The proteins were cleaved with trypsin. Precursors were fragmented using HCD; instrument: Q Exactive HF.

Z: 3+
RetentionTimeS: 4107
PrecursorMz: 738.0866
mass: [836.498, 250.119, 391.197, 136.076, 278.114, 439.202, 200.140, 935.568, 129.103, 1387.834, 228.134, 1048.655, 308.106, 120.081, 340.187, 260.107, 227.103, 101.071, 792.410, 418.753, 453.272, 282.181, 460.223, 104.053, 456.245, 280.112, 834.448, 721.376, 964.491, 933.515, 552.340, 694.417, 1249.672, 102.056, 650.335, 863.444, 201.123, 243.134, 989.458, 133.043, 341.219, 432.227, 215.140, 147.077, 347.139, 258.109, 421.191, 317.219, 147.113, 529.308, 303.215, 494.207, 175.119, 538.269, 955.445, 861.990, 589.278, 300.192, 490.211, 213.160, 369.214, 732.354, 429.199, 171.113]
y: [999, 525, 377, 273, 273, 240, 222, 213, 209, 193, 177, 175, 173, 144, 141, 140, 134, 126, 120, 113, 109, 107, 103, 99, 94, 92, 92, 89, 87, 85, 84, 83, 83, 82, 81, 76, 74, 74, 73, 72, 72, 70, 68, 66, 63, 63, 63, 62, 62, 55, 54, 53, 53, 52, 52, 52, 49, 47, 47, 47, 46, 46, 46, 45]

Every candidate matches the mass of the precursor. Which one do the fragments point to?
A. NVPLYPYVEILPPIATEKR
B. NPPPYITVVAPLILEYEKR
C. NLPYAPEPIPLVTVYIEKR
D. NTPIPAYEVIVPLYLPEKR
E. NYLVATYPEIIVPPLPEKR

(E)
For the b and y ions, the match counts are 2 for A, 2 for B, 3 for C, 3 for D and 12 for E.

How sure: 0.99
Peak labels: 102.056 immonium E; 136.076 immonium Y; 171.113 internal-VA; 175.119 y(1)+; 213.160 internal-LV; 215.140 internal-EI-CO; 227.103 internal-PE; 243.134 internal-EI; 250.119 a(2)+; 260.107 b(2)-H2O+; 278.114 b(2)+; 303.215 y(2)+; 340.187 internal-PEI; 391.197 b(3)+; 418.753 y(7)++; 453.272 internal-PEII; 529.308 y(4)+; 552.340 internal-PEIIV; 694.417 y(12)++; 836.498 y(7)+; 861.990 y(15)++; 935.568 y(8)+; 1048.655 y(9)+; 1387.834 y(12)+